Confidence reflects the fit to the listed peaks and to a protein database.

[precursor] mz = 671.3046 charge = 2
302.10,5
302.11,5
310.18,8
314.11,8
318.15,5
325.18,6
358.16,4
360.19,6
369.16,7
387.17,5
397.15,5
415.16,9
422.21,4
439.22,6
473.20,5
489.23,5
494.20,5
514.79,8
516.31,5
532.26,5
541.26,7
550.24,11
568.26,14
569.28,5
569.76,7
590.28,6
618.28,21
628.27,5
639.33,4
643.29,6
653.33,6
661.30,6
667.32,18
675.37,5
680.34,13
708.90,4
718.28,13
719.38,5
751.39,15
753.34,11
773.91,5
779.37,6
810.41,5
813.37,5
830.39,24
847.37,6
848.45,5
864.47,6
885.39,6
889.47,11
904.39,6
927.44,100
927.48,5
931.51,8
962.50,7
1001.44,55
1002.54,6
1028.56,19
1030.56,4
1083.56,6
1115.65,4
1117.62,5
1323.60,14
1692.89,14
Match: [-17.0265]-QMATPYVEEYK, 99%
Mods: cyclisation to pyroglutamate on the N-terminus
Formula: C61H88N12O20S
Explained intensity: 39%
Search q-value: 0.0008
Protein: Apolipoprotein A-Ib (apoa1b, A0A8C9ZIM2)
Stretches of unproven order: Q1-A3, Y10-K11
Ion assignments:
310.18  y2
314.11  b3
360.19  internal-PYV
387.17  a4
397.15  b4-H2O
415.16  b4
489.23  internal-PYVE
494.20  b5-H2O
541.26  y9-H2O^2
550.24  y4-H2O
568.26  y4
618.28  internal-PYVEE
667.32  y5
830.39  y6
927.44  y7

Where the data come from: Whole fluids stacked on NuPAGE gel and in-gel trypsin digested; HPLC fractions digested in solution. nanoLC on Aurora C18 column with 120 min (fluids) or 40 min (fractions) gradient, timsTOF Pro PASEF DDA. enzyme=trypsin. Mass spectrometer: timsTOF Pro.